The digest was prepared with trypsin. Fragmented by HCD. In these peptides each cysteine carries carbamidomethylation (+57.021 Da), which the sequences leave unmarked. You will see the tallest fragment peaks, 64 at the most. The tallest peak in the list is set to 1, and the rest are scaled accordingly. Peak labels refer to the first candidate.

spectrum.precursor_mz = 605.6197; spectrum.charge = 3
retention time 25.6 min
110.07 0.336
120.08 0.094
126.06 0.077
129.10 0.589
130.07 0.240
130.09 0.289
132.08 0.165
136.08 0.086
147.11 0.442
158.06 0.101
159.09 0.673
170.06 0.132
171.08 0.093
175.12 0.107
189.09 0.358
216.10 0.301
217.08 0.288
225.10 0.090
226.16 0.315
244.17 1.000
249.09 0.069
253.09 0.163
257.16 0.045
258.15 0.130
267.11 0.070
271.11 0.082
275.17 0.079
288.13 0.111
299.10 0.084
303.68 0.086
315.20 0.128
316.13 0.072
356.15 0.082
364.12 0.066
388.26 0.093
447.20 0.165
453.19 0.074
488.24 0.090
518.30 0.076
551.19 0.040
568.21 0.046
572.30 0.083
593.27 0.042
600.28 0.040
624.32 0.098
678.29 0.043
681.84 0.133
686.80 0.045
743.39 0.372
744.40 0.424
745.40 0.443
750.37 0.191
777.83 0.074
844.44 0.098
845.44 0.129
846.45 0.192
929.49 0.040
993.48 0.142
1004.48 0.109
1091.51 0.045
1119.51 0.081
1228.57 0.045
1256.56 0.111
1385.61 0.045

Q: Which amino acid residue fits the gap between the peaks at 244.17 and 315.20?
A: Difference 71.03, in line with alanine (A) (residue mass 71.04).

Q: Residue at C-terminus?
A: The residue is lysine (K).

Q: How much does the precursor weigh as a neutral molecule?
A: Multiplying (m/z − 1.00728) by 3 gives a neutral mass of 1813.837 Da.

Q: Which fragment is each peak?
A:
y1+ +K	147.11
y2+ +P	244.17
y3+ +A	315.20
y5+ +EQ	572.30
y10++	624.32
y11++ +D	681.84
y12++ +H	750.37
b2+ +WE	316.13
b3+ +H	453.19
b4+ +D	568.21
b10++	686.80
y1-H2O+	129.10
y1-NH3+	130.09
y2-H2O+	226.16
b12-NH3++	777.83
a2+	288.13
H immonium	110.07
F immonium	120.08
W immonium	159.09

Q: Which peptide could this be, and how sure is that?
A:
  WEHDKFREDEQAPK, probability 0.99
Probably mixed in: SEM[Oxidation]TPEELQK [z=2] - b2+ 217.08, y2+ 275.17, b3+ 364.12, y3+ 388.26, y6+ 743.39, y7+ 844.44